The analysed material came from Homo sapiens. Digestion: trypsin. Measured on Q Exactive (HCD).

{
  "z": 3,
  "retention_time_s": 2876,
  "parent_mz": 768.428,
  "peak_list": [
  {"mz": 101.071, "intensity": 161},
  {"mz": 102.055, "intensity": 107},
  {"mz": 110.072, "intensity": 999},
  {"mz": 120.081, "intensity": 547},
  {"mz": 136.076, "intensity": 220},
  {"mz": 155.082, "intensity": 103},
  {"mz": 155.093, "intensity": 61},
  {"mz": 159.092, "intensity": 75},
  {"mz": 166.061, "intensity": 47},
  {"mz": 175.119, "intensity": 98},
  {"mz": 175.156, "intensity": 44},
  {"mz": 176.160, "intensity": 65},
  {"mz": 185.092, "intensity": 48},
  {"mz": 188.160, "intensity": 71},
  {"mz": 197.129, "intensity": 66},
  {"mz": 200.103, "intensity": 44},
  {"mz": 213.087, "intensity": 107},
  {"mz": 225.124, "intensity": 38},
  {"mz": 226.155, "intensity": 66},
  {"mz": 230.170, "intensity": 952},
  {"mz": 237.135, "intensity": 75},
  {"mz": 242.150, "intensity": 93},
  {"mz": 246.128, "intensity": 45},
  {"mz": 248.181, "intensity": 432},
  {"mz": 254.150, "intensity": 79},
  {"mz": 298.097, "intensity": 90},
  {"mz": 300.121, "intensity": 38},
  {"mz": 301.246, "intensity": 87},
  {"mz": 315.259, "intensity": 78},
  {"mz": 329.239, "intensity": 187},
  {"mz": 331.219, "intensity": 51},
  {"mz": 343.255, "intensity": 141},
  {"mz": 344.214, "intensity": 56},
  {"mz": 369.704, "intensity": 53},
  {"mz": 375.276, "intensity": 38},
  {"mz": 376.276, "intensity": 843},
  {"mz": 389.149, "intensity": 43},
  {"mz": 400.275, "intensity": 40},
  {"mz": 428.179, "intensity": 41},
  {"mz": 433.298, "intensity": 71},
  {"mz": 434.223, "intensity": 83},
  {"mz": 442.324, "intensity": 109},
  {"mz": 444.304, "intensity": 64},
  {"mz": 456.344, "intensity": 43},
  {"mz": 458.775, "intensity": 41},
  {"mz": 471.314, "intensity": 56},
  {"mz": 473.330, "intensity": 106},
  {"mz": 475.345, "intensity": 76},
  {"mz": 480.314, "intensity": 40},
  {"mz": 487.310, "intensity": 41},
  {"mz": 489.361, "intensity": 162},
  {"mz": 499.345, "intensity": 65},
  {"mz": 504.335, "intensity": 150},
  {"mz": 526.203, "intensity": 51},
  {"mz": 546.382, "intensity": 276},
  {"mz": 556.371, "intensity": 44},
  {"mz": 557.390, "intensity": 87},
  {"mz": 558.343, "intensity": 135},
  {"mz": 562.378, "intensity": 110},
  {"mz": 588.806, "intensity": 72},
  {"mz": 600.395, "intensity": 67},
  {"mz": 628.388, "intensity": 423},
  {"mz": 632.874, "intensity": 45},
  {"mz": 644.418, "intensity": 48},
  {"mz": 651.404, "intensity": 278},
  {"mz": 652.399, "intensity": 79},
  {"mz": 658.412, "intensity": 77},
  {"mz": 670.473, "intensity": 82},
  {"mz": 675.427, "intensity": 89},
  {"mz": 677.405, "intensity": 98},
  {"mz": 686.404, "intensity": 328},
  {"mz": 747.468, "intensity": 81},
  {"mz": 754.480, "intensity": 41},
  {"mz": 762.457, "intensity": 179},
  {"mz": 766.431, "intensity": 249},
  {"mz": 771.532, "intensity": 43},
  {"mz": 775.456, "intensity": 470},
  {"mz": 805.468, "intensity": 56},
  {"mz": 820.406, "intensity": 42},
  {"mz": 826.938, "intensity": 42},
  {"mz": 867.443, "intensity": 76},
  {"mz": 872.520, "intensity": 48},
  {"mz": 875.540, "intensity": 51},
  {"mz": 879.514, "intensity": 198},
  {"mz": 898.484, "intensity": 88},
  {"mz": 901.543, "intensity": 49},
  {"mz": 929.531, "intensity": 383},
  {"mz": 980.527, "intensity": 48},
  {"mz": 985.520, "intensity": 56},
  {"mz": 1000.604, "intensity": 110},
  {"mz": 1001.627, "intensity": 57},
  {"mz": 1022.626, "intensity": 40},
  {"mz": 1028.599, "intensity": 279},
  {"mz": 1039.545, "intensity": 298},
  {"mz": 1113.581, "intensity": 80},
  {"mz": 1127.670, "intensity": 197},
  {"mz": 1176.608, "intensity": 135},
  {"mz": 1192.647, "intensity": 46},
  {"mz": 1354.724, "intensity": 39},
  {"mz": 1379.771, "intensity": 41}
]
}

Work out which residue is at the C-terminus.
Lysine (K)

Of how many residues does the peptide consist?
Number of residues: 16.

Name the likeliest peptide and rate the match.
(+229.16)-VIGEFPGVVHC(+57.02)LDFQK(+229.16), almost certain

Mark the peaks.
110.072 [imm. H] | 230.170 [tag ion] | 376.276 [y1] | 120.081 [imm. F] | 775.456 [b5] | 628.388 [b4] | 929.531 [b7] | 1039.545 [y6] | 1028.599 [b8] | 651.404 [y3] | 766.431 [y4] | 879.514 [y5] | 1127.670 [b9] | 329.239 [b1] | 101.071 [imm. Q] | 504.335 [y2] | 1176.608 [y7] | 1000.604 [a8] | 442.324 [b2] | 102.055 [imm. E] | 155.082 [int PG] | 298.097 [int HC(+57.02)] | 301.246 [a1] | 254.150 [int PGV] | 237.135 [int VH] | 588.806 [y7++] | 600.395 [a4] | 499.345 [b3] | 389.149 [int C(+57.02)LD] | 826.938 [b13++] | 487.310 [y2-NH3]

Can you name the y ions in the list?
y1, y2, y3, y4, y5, y6 and y7.

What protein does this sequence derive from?
Nebulin (NEB, P20929), residues 6212 to 6227.